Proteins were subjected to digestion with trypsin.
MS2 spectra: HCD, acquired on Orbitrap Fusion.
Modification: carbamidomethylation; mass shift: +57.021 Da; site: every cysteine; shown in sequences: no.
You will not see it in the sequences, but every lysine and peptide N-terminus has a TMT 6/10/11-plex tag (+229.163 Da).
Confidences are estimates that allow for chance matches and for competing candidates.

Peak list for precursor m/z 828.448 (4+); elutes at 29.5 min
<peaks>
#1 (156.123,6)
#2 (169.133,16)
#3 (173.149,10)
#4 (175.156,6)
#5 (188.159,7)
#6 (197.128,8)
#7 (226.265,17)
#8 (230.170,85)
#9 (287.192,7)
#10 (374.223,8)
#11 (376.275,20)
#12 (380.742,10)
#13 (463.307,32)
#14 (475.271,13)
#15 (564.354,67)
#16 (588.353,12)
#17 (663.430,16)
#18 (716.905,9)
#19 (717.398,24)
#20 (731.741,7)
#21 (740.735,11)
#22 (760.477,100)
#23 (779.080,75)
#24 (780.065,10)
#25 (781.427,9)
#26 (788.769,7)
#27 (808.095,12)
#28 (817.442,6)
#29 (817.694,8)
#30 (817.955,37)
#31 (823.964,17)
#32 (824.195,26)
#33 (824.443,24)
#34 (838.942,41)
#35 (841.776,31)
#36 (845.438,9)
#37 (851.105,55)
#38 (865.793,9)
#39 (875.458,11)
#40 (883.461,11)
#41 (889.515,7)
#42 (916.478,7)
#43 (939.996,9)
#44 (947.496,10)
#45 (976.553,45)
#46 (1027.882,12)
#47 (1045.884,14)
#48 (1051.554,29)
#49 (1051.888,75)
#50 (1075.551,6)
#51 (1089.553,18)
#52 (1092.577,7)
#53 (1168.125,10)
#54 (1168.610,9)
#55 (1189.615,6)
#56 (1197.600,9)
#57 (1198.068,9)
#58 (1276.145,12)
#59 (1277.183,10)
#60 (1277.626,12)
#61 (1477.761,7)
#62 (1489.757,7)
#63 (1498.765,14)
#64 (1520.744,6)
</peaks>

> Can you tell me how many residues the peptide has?
22 residues in total.

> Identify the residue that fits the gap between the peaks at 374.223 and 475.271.
A gap of 101.048 fits threonine (T), residue mass 101.048.

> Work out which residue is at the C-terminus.
That is lysine (K).

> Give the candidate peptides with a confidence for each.
1. GSTIETEQKEDKGEDSEPVTSK - 99%

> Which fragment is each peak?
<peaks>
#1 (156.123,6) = unknown
#2 (169.133,16) = internal PV-CO
#3 (173.149,10) = unknown
#4 (175.156,6) = unknown
#5 (188.159,7) = unknown
#6 (197.128,8) = internal PV
#7 (226.265,17) = unknown
#8 (230.170,85) = intact tag
#9 (287.192,7) = b1+
#10 (374.223,8) = b2+
#11 (376.275,20) = y1+
#12 (380.742,10) = y5++
#13 (463.307,32) = y2+
#14 (475.271,13) = b3+
#15 (564.354,67) = y3+
#16 (588.353,12) = b4+
#17 (663.430,16) = y4+
#18 (716.905,9) = b9++
#19 (717.398,24) = b5+
#20 (731.741,7) = unknown
#21 (740.735,11) = b14+++
#22 (760.477,100) = y5+
#23 (779.080,75) = b15+++
#24 (780.065,10) = unknown
#25 (781.427,9) = b10++
#26 (788.769,7) = y15+++
#27 (808.095,12) = b16+++
#28 (817.442,6) = unknown
#29 (817.694,8) = unknown
#30 (817.955,37) = y11++
#31 (823.964,17) = unknown
#32 (824.195,26) = parent-NH3++++
#33 (824.443,24) = parent-NH3++++ isotope
#34 (838.942,41) = b11++
#35 (841.776,31) = unknown
#36 (845.438,9) = unknown
#37 (851.105,55) = b17+++
#38 (865.793,9) = unknown
#39 (875.458,11) = y12++
#40 (883.461,11) = b18+++
#41 (889.515,7) = y6+
#42 (916.478,7) = b19+++
#43 (939.996,9) = y13++
#44 (947.496,10) = b7+
#45 (976.553,45) = y7+
#46 (1027.882,12) = unknown
#47 (1045.884,14) = unknown
#48 (1051.554,29) = unknown
#49 (1051.888,75) = unknown
#50 (1075.551,6) = b8+
#51 (1089.553,18) = unknown
#52 (1092.577,7) = unknown
#53 (1168.125,10) = b15++
#54 (1168.610,9) = unknown
#55 (1189.615,6) = unknown
#56 (1197.600,9) = unknown
#57 (1198.068,9) = unknown
#58 (1276.145,12) = b17++
#59 (1277.183,10) = unknown
#60 (1277.626,12) = unknown
#61 (1477.761,7) = unknown
#62 (1489.757,7) = unknown
#63 (1498.765,14) = unknown
#64 (1520.744,6) = unknown
</peaks>